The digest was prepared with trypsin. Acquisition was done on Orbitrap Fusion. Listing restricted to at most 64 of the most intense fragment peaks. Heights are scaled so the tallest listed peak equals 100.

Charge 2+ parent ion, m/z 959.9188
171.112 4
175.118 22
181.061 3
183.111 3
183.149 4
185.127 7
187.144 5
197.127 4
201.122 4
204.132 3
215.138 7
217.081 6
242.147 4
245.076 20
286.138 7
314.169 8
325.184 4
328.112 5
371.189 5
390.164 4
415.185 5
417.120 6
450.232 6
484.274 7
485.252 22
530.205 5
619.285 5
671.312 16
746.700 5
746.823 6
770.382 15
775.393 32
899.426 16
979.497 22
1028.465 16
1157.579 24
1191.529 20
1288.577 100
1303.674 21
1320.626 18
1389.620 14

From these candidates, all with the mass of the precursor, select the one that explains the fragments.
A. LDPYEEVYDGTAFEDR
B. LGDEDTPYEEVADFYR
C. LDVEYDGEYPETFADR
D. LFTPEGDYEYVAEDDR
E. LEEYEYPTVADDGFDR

LGDEDTPYEEVADFYR, labeled B. Series b and y, matched ions: 1 for A, 13 for B, 1 for C, 1 for D and 1 for E.

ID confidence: firm, 99%
Matched peaks: 171.11 = b2, 175.12 = y1, 217.08 = DT internal, 245.08 = DE internal, 286.14 = b3, 390.16 = PYE internal, 415.19 = b4, 417.12 = GDED internal, 485.25 = y3, 530.21 = b5, 671.31 = y5, 770.38 = y6, 899.43 = y7, 1028.47 = y8, 1191.53 = y9, 1288.58 = y10, 1389.62 = y11